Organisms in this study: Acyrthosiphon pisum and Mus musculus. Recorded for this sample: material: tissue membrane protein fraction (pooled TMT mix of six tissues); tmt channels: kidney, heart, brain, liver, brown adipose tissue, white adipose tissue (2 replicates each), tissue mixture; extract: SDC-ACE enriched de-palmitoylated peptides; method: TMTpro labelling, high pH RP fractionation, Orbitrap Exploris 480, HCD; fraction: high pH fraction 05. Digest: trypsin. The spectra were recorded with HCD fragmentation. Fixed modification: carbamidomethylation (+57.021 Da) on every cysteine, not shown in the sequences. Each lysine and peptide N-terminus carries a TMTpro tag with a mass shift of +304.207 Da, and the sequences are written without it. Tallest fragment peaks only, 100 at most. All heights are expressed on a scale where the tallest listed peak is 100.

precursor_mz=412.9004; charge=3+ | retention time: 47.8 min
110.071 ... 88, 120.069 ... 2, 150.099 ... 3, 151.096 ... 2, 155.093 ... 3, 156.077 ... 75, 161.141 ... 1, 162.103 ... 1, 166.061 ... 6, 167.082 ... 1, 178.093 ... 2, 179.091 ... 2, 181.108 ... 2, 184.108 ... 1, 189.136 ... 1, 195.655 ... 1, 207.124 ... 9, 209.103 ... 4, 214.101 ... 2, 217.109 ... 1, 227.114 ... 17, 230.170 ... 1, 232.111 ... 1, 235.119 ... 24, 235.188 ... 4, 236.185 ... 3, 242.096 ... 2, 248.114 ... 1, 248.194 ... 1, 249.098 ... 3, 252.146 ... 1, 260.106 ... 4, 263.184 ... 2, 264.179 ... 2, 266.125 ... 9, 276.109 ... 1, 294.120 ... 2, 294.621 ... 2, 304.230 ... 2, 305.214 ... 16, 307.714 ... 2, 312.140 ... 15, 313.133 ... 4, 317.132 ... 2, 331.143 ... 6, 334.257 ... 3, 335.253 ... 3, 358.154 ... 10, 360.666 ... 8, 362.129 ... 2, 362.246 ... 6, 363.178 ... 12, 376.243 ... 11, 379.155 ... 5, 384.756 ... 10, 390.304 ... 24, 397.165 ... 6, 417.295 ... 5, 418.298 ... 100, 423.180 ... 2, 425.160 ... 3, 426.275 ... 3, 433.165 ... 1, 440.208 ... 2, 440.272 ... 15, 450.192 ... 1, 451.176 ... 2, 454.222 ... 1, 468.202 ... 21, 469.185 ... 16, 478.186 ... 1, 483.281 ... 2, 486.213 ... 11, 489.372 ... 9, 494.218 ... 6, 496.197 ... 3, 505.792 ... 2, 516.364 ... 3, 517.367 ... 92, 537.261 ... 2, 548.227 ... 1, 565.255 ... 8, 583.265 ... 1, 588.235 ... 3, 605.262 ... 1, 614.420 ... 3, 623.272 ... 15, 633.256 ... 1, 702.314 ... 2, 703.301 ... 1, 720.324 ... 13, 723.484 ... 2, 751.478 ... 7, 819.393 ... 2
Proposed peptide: LVPHQMAH (confident)
Modified residues: only the fixed ones
Formula: C49[13C]7H90N14[15N]2O13S
Theoretical neutral mass: 1235.6770 Da
Error: +2.0 ppm
Share of listed intensity explained: 83%
Backbone bonds with an ion: 7 of 7
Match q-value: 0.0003
Fragment annotation:
H immonium	110.071
y1	156.077
PH-28 internal	207.124
y2-18	209.103
y2	227.114
QM-28 internal	232.111
PH internal	235.119
QM internal	260.106
HQ internal	266.125
whole tag	305.214
y5^2	312.140
QMA internal	331.143
y3	358.154
y6^2	360.666
PHQ internal	363.178
b4^2	376.243
a1	390.304
HQM internal	397.165
b1	418.298
b5^2	440.272
y4-18	468.202
y4-17	469.185
y4	486.213
a2	489.372
PHQM internal	494.218
b6^2	505.792
b2	517.367
PHQMA internal	565.255
b3	614.420
y5	623.272
y6-17	703.301
y6	720.324
a4	723.484
b4	751.478
y7	819.393